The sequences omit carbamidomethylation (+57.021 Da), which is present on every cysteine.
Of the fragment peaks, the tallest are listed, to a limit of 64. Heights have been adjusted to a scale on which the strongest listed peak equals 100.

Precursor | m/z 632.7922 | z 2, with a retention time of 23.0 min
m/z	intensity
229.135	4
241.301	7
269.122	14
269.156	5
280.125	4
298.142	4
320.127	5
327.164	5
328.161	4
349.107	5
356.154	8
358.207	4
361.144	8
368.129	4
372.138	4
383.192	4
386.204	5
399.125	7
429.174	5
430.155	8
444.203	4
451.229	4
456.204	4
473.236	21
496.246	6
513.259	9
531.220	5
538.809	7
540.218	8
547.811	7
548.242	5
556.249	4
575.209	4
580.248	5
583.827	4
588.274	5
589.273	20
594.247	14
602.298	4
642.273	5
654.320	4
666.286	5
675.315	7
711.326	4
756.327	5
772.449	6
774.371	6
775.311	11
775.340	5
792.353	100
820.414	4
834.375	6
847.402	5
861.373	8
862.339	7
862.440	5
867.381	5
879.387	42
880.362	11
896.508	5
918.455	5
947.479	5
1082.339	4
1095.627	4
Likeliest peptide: ASQVSPTFQNGE
Match confidence: medium, 70%
Close rivals: -
Assigned peaks: 792.353 = y7 | 879.387 = y8 | 473.236 = b5 | 594.247 = y5 | 269.122 = b3-H2O | 861.373 = y8-H2O | 430.155 = y4-NH3 | 386.204 = b4 | 429.174 = y4-H2O | 588.274 = PTFQN internal | 358.207 = a4

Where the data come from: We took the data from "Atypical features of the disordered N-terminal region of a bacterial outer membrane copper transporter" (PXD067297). The specimen is from Caulobacter vibrioides NA1000. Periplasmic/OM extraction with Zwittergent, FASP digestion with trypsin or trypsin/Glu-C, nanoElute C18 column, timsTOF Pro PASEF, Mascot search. The sample: strain: NA1000; medium: PYE. The enzyme used for digestion was trypsin. Mass spectrometer: timsTOF Pro.